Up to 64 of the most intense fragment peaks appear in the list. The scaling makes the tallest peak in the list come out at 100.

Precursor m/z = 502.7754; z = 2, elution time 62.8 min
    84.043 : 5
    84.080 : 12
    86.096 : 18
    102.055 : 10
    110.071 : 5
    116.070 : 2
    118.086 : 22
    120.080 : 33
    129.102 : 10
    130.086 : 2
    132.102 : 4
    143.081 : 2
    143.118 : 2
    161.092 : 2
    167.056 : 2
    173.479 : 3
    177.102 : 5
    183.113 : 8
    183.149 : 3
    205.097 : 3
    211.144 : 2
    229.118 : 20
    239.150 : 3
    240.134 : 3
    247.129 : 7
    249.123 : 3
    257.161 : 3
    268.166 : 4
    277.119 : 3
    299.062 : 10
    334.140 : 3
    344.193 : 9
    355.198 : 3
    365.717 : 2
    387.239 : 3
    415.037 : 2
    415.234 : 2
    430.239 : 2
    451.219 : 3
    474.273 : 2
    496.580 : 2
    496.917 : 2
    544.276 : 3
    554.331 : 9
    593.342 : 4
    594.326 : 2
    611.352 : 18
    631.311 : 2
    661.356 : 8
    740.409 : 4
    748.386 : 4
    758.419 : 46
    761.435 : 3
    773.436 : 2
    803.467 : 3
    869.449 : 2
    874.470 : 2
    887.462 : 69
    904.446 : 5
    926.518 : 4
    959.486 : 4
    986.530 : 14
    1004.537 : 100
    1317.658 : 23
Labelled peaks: immonium E-H2O at 84.043; immonium K-NH3 at 84.080; immonium L/I at 86.096; immonium E at 102.055; y1 at 118.086; immonium F at 120.080; int(GF-CO) at 177.102; int(PL-CO) at 183.149; int(GF) at 205.097; int(PL) at 211.144; y2-H2O at 229.118; b2-H2O at 239.150; b2-NH3 at 240.134; y2 at 247.129; int(FE-CO) at 249.123; b2 at 257.161; int(PLG) at 268.166; int(FE) at 277.119; int(GFE) at 334.140; b3 at 344.193; int(SPLG) at 355.198; int(PLGF) at 415.234; y4 at 451.219; int(PLGFE) at 544.276; b5 at 554.331; b6-H2O at 593.342; b6-NH3 at 594.326; b6 at 611.352; y6 at 661.356; b7-H2O at 740.409; y7 at 748.386; b7 at 758.419; b8-H2O at 869.449; b8 at 887.462; prec at 1004.537
Proposed peptide: KQSPLGFEV
P(correct): 99%
Calculated monoisotopic mass: 1003.5338 Da; Explained intensity: 78%; Cleavages seen: 6 of 8; Protein match: Structural maintenance of chromosomes protein 2 (SMC2, O95347); Protein positions: 89-97; Protein's organism: Homo sapiens; Observed mass: 1003.536 Da; Order not shown by the fragments: K1-Q2, P4-L5

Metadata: The sample comes from Homo sapiens. Conditions of this sample: run type: fraction series; strain: SK-N-MC expressing HLA-A*02:01; material: cells; health: Ewing sarcoma; treatment: untreated; extract: HLA class I peptides (bb7.2 immunoprecipitation); fraction: 3. These peptides were analyzed without prior protease digestion. Instrument = Orbitrap Fusion.